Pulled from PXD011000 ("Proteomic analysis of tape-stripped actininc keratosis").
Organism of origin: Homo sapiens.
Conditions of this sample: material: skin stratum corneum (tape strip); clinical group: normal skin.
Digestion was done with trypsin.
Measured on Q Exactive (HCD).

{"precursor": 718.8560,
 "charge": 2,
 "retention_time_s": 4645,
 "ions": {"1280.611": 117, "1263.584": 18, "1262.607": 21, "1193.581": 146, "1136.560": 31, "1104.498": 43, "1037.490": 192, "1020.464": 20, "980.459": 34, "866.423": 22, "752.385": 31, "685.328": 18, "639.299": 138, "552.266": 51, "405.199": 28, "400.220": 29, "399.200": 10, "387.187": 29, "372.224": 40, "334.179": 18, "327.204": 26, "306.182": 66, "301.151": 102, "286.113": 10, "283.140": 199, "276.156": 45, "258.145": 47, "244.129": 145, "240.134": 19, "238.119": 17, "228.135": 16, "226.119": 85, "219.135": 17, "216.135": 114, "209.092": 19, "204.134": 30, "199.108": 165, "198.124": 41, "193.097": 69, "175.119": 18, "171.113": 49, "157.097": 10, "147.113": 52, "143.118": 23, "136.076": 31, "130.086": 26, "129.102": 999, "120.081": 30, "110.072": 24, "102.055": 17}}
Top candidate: [Carbamidomethyl]-VSGVGNNISFEEK [medium]
Observed mass: 1435.697 Da
Identified fragments: 129.102 a1 | 283.140 b3-18 | 1037.490 y9 | 1193.581 y11 | 244.129 b2 | 639.299 y5 | 1280.611 y12 | 216.135 a2 | 301.151 b3 | 226.119 b2-18 | 147.113 y1 | 552.266 y4 | 258.145 y2-18 | 276.156 y2 | 372.224 a4 | 752.385 y6 | 1136.560 y10 | 120.081 Imm-F | 400.220 b4 | 387.187 y3-18 | 405.199 y3 | 130.086 y1-17 | 866.423 y7 | 1262.607 y12-18 | 1020.464 y9-17 | 1263.584 y12-17 | 685.328 b7 | 102.055 Imm-E | 228.135 int(NI) | 399.200 int(GNNI) | 157.097 b1 | 286.113 int(GNN)